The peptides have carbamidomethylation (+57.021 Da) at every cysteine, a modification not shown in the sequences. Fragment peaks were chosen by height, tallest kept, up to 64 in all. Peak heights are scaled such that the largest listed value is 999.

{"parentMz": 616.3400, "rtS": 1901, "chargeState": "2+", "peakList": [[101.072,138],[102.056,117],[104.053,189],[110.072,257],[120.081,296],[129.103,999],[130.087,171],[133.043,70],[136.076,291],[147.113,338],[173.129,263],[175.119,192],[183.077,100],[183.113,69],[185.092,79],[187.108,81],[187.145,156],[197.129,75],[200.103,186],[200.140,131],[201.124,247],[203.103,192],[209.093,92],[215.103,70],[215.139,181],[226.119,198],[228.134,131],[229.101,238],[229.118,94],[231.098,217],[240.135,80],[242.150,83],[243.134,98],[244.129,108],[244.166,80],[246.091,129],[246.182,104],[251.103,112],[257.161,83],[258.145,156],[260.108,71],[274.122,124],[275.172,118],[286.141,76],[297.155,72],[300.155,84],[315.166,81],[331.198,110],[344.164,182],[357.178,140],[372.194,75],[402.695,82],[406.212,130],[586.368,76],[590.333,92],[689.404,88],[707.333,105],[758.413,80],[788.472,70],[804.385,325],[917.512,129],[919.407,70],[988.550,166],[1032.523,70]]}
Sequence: DKAEVVALMQK
How sure: secure, 99%
Mods: none
Precursor error: +1.0 ppm
Share of listed intensity explained: 37%
Protein match: Golgin subfamily A member 4-like isoform X1 (LOC116302960, A0A6P8IP34)
Position in protein: 442-452
Neutral mass: 1230.665 Da
Matched peaks: 101.072 Q immonium, 102.056 E immonium, 104.053 M immonium, 129.103 y1-H2O, 130.087 y1-NH3, 147.113 y1, 226.119 b2-H2O, 244.129 b2, 257.161 y2-H2O, 258.145 y2-NH3, 275.172 y2, 297.155 b3-H2O, 300.155 internal-AEV, 315.166 b3, 406.212 y3, 590.333 y5, 689.404 y6, 788.472 y7, 917.512 y8, 988.550 y9

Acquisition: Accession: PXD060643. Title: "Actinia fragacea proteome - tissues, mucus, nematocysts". Sample species: Actinia fragacea. Recorded for this sample: extract: SDT buffer protein extract, trypsin digest. The protease used was trypsin. Instrument = Q Exactive HF; fragmentation = HCD.